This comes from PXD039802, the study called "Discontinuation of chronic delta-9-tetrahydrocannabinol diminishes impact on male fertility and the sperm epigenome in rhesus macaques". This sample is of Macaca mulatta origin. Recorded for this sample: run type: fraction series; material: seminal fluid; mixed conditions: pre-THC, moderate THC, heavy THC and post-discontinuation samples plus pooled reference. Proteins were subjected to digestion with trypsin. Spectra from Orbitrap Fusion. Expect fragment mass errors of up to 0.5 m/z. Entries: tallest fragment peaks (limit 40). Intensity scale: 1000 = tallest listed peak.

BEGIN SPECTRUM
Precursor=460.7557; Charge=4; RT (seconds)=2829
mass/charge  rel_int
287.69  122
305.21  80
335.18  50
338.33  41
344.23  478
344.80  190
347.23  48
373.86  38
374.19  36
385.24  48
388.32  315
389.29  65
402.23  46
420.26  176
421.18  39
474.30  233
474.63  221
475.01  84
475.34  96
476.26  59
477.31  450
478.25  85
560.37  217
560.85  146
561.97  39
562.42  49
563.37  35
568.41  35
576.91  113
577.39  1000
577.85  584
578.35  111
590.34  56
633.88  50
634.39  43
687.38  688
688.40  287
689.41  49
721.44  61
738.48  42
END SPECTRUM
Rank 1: (tmtpro)-DGPFK(tmtpro)PDHYR
ID confidence: 99%
Elemental formula: C72[13C]14H128N18[15N]4O22; Share of listed intensity explained: 62%; Protein match: Adenosylhomocysteinase (AHCY, H9ES33); Residues: 422-431; Species: Macaca mulatta; Neutral mass: 1838.994 Da
Ions assigned:
287.69 → b3^2
338.33 → y2
344.23 → y5^2
420.26 → b1
421.18 → b1 13C
474.30 → y9^3
475.34 → y3
477.31 → b2
478.25 → b2 13C
560.37 → y6^2
577.39 → b5^2
590.34 → y4
633.88 → y7^2
687.38 → y5
688.40 → y5 13C
721.44 → b4